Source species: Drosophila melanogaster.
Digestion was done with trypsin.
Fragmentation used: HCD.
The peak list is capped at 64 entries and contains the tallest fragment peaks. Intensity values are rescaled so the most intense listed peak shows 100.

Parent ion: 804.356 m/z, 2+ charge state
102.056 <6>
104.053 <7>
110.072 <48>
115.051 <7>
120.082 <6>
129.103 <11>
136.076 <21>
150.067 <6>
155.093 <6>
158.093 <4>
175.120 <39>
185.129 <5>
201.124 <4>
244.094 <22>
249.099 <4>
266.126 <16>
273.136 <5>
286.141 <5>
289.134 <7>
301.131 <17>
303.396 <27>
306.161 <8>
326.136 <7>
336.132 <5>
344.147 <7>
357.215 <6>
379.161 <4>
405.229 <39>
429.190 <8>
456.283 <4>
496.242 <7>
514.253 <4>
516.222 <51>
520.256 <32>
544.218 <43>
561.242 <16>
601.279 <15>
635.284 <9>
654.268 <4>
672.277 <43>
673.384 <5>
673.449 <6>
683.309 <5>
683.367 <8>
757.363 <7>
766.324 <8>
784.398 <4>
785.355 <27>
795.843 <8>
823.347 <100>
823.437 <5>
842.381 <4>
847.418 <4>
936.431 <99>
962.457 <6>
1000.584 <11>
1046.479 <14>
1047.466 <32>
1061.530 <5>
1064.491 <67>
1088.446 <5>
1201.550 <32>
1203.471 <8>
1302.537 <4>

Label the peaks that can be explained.
imm(E)	102.056
imm(M)	104.053
imm(H)	110.072
b2	115.051
imm(Y)	136.076
y1-17	158.093
y1	175.120
b3	244.094
internal HQ	266.126
internal YH-28	273.136
y2-17	289.134
internal YH	301.131
y2	306.161
y3	405.229
internal YHQ	429.190
a5	516.222
y4	520.256
b5	544.218
y10^2+	601.279
y5	635.284
b6-18	654.268
b6	672.277
a7	757.363
y6	766.324
b7	785.355
precursor-17^2+	795.843
y7	823.347
b8	842.381
y8	936.431
y9-18	1046.479
y9-17	1047.466
y9	1064.491
b10	1088.446
y10	1201.550
b11	1203.471
b12	1302.537

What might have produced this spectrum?
GGEYHQLGMDDVMR
Conf.: 99%
Other contenders: none found